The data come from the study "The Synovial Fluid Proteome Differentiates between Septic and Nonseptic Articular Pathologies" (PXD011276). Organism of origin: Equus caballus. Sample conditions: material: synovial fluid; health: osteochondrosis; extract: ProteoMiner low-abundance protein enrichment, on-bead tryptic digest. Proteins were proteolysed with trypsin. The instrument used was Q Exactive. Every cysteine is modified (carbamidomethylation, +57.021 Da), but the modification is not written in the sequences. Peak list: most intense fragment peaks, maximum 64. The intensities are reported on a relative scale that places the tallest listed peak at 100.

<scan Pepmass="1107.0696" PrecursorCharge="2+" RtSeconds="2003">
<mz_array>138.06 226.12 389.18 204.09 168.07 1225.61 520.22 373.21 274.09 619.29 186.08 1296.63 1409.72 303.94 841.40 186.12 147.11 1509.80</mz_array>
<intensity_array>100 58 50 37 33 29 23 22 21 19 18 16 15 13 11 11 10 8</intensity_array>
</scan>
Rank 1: GKPQYMVLAPSSLHTETPEK
Estimated confidence: probable, 90%
Modified residues: none | Chemical formula: C98H157N25O31S | Calculated mass: 2212.1198 Da | Precursor mass error: +2.2 ppm | Backbone bonds with an ion: 8 of 19 | From protein: Alpha-2-macroglobulin (A2M, F6QAD8) | Precursor neutral mass: 2212.125 Da | Residues the ladder does not order: G1-K2, P3-V7, P10-L13, T15-T17, P18-E19
Assignments: y1 = 147.11, y3 = 373.21, y7 = 841.40, y11 = 1225.61, y12 = 1296.63, y13 = 1409.72, b2 = 186.12, b14 = 1509.80, internal PQY = 389.18, internal PQYM = 520.22, internal PQYMV = 619.29